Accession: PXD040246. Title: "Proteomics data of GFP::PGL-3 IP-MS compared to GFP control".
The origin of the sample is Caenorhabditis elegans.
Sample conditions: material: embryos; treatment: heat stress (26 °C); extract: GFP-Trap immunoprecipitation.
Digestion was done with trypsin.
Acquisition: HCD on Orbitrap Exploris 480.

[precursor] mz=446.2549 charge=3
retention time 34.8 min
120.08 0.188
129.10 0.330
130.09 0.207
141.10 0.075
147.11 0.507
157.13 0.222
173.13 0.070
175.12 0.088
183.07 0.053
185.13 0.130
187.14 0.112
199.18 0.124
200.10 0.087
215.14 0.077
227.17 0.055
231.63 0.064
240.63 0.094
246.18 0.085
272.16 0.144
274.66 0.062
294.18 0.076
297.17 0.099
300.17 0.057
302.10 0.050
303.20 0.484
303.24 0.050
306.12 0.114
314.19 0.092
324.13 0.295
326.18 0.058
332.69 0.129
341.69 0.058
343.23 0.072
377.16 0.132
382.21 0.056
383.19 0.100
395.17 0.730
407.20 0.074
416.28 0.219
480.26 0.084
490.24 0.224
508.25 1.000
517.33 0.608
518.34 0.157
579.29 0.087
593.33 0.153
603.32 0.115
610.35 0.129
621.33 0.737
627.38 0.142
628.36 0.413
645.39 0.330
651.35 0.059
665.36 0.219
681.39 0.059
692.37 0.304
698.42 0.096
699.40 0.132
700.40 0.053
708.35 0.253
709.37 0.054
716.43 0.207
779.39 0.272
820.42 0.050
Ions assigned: b4 = 508.25 | b5 = 621.33 | b3 = 395.17 | y5 = 517.33 | y1 = 147.11 | y3 = 303.20 | y6-NH3 = 628.36 | y1-H2O = 129.10 | y6 = 645.39 | b6 = 692.37 | b2 = 324.13 | b4-H2O = 490.24 | int AL-CO = 157.13 | y4 = 416.28 | y1-NH3 = 130.09 | y7 = 716.43 | int TLG = 272.16 | y6-H2O = 627.38 | b3-H2O = 377.16 | y7-NH3 = 699.40 | int AL = 185.13 | int LL-CO = 199.18 | b5-H2O = 603.32 | b2-H2O = 306.12 | int TL-CO = 187.14 | y7-H2O = 698.42 | y6-H2O^2 = 314.19 | int AQ = 200.10 | y2 = 246.18 | a4 = 480.26 | int TL = 215.14 | int LL = 227.17
Call: EH(cam)ALLAQTLGVK (prob. 0.15) or E(cam)HALLAQTLGVK (prob. 0.15) or (cam)-EHALLAQTLGVK (prob. 0.10)
These differ only in where the modification sits.